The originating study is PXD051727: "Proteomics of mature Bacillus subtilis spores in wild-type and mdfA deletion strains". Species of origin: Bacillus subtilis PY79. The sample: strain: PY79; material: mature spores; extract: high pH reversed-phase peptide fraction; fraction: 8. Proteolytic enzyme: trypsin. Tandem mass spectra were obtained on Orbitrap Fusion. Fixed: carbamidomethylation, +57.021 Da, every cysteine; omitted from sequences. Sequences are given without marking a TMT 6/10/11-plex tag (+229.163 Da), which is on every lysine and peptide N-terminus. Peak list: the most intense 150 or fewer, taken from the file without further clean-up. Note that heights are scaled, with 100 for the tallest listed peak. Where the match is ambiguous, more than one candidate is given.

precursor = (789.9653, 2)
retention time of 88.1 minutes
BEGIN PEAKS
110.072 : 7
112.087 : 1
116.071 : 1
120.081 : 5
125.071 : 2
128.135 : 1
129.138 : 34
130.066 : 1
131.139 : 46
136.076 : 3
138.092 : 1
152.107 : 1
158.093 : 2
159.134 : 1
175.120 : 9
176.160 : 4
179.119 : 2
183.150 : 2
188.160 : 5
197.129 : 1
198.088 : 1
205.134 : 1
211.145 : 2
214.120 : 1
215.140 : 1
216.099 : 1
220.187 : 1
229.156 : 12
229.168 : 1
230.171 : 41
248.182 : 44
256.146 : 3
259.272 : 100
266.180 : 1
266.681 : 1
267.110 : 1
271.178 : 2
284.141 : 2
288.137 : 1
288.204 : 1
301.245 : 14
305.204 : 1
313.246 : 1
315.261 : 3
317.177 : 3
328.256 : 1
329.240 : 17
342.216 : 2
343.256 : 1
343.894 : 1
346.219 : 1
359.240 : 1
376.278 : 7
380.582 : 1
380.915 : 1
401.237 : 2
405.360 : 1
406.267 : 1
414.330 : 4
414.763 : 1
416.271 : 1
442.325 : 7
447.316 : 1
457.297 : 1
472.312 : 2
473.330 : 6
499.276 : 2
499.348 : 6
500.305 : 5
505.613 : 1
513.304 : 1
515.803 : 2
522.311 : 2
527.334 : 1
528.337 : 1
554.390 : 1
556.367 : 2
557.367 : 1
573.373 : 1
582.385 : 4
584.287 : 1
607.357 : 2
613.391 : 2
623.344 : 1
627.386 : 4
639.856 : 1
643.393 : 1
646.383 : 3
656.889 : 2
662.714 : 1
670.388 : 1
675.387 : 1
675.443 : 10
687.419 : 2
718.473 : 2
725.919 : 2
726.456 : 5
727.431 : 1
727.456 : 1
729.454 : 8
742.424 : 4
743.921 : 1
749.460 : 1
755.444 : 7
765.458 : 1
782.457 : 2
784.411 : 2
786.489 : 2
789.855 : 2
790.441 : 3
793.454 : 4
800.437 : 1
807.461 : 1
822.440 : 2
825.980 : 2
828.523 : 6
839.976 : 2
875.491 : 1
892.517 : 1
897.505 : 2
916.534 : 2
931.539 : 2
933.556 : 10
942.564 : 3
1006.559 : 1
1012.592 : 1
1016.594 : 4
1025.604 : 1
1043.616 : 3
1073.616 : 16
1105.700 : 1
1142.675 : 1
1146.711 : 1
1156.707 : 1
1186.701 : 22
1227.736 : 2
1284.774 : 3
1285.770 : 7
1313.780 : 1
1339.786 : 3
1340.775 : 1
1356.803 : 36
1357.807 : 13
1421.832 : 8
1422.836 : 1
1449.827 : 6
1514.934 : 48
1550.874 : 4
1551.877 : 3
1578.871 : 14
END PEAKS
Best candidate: VIGM[Oxidation]FVNTLALR
Match confidence: 85%
Not ruled out: VLGM[Oxidation]FVNTLALR - 15%
These differ only by I and L, which have the same mass.
Modifications: oxidation on M4 | Matched intensity: 37% | Bond coverage: 10 of 11 | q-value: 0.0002 | Stretches of unproven order: T8-L9
Labelled peaks, assuming the first: imm. R-NH3 at 112.087, imm. F at 120.081, tag reporter at 128.135, tag reporter at 129.138, tag reporter at 131.139, y1-NH3 at 158.093, y1 at 175.120, intact tag at 230.171, y2-NH3 at 271.178, y2 at 288.204, a1 at 301.245, b1 at 329.240, y3-NH3 at 342.216, y3 at 359.240, a2 at 414.330, b2 at 442.325, b3 at 499.348, y5 at 573.373, b4-CH4SO at 582.385, b4 at 646.383, y6-NH3 at 670.388, y6 at 687.419, b5-CH4SO at 729.454, a5 at 765.458, y7 at 786.489, b5 at 793.454, b6-CH4SO at 828.523, b6 at 892.517, y8-NH3 at 916.534, y8 at 933.556, b7-CH4SO at 942.564, b7 at 1006.559, y9-CH4SO at 1016.594, b8-CH4SO at 1043.616, y10-CH4SO at 1073.616, y11-CH4SO at 1186.701, b10-CH4SO at 1227.736